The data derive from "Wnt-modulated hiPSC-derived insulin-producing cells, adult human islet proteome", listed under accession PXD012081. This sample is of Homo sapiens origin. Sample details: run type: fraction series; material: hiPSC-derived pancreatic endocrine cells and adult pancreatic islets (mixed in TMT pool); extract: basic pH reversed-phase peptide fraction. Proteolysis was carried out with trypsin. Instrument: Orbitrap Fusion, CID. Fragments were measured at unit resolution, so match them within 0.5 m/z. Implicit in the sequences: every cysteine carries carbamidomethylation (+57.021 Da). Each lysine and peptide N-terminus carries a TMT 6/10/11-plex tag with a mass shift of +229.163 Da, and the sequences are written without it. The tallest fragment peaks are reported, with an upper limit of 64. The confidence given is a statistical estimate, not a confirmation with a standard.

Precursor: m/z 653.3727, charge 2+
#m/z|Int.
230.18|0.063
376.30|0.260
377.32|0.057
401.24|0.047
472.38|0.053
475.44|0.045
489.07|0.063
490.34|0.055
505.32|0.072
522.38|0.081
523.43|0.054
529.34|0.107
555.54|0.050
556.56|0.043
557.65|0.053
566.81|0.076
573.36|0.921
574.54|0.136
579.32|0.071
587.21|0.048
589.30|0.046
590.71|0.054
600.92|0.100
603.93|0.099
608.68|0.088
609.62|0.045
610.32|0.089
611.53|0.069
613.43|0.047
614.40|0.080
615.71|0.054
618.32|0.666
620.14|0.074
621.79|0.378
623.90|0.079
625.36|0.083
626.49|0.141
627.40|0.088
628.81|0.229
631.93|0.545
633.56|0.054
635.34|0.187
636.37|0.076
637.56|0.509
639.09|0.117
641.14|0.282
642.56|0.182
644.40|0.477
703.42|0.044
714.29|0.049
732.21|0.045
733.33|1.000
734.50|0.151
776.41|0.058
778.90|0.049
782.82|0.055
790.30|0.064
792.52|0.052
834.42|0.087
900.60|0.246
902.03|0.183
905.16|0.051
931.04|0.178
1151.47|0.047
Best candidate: GFALDTPSLR
Probability correct: 0.95
Other contenders: nothing close
PTMs: only the fixed ones; Chemical formula: C56[13C]4H97N14[15N]O17; Monoisotopic mass: 1304.7291 Da; Precursor error: +1.3 ppm; Matched intensity: 37%; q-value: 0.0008; Source protein: Elongin BC and Polycomb repressive complex 2-associated protein (EPOP, A6NHQ4); Observed mass: 1304.731 Da; Order taken from the database: G1-A3, P7-R10
Marked peaks: 733.33 is b(5), 573.36 is y(5), 618.32 is b(4), 644.40 is precursor-18^2, 734.50 is b(5) 13C, 574.54 is y(5) 13C, 834.42 is b(6), 505.32 is b(3), 472.38 is y(4), 401.24 is y(7)^2